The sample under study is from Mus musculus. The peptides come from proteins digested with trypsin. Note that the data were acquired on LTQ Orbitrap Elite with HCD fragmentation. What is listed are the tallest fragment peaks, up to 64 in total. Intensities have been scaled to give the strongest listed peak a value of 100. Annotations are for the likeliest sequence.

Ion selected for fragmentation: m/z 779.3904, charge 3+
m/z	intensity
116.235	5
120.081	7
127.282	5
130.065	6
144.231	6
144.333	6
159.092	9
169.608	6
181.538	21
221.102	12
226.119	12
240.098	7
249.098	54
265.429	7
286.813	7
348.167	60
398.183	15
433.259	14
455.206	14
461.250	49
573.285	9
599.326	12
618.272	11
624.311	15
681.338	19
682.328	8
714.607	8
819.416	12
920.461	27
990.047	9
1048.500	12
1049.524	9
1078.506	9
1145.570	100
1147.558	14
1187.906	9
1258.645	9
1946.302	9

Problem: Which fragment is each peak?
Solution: 599.326 (y5+), 819.416 (y7+ +GY), 920.461 (y8+ +T), 1048.500 (y9+ +Q), 1145.570 (y10+ +P), 573.285 (y10++), 1258.645 (y11+ +L), 249.098 (b2+ +[Gln->pyro-Glu]-QH), 348.167 (b3+ +V), 461.250 (b4+ +I), 624.311 (b5+ +Y), 681.338 (b6+ +G), 1078.506 (b9+ +PWN), 221.102 (a2+), 226.119 (int. PQ), 398.183 (int. PWN), 455.206 (int. GPWN), 159.092 (immonium W)

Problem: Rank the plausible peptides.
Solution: [Gln->pyro-Glu]-QHVIYGPWNLPQTGYSHLSR
ID confidence: 0.99

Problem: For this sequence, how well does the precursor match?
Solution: The theoretical value, m/z 779.3905, yields a relative error of -0.2 ppm.

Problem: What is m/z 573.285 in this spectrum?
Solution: Ion y10++ is the peak at m/z 573.285: the last 10 residues (PQTGYSHLSR), charge 2+.

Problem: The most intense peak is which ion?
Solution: The ion at m/z 1145.570 is y10+, corresponding to the last 10 residues (PQTGYSHLSR), charge 1+.